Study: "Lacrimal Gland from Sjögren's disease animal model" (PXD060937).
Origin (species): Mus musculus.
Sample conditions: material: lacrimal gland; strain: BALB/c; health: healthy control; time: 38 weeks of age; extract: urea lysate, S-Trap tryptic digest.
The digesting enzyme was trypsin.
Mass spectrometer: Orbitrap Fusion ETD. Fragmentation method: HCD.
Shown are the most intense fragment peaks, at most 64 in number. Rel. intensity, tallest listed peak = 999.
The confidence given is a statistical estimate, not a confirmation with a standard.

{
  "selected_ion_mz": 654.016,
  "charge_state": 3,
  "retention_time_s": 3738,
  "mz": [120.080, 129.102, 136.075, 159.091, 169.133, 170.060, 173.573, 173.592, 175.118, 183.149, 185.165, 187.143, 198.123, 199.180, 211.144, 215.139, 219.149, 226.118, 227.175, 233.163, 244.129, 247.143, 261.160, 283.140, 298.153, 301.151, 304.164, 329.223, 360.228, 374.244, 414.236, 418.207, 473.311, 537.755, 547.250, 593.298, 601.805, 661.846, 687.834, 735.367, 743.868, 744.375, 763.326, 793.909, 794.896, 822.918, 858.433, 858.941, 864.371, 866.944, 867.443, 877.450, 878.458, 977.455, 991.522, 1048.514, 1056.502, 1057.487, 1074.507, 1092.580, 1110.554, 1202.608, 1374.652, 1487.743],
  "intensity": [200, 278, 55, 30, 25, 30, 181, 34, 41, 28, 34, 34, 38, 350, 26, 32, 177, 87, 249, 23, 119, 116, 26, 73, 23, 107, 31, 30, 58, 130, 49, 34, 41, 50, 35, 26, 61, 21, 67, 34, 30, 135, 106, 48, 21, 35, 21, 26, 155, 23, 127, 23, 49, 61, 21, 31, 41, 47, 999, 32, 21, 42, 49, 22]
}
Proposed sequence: LIFVLGN(+0.98)KPLTSEENER (95%)
PTMs: deamidation on N7
Share of listed intensity explained: 77%
Cleavages seen: 13 of 16
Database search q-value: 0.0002
Protein match: Predicted gene 5938 (Gm5938, A2AEN9)
Position in protein: 121-137
Assignments: 120.080 = imm. F, 175.118 = y1, 183.149 = int. PL-CO, 187.143 = int. LT-CO, 199.180 = a2, 211.144 = int. PL, 215.139 = int. LT, 219.149 = int. FV-CO, 227.175 = b2, 233.163 = int. IF-CO, 244.129 = int. N(+0.98)K, 247.143 = int. FV, 261.160 = int. IF, 301.151 = int. GN(+0.98)K, 304.164 = y2, 360.228 = int. IFV, 374.244 = b3, 414.236 = int. LGN(+0.98)K, 418.207 = y3, 473.311 = b4, 537.755 = y9++, 547.250 = y4, 593.298 = y10-NH3++, 601.805 = y10++, 687.834 = y12++, 735.367 = y13-H2O++, 744.375 = y13++, 763.326 = y6, 793.909 = y14++, 858.433 = y15-H2O++, 858.941 = y15-NH3++, 864.371 = y7, 867.443 = y15++, 977.455 = y8, 1056.502 = y9-H2O, 1057.487 = y9-NH3, 1074.507 = y9, 1202.608 = y10, 1374.652 = y12, 1487.743 = y13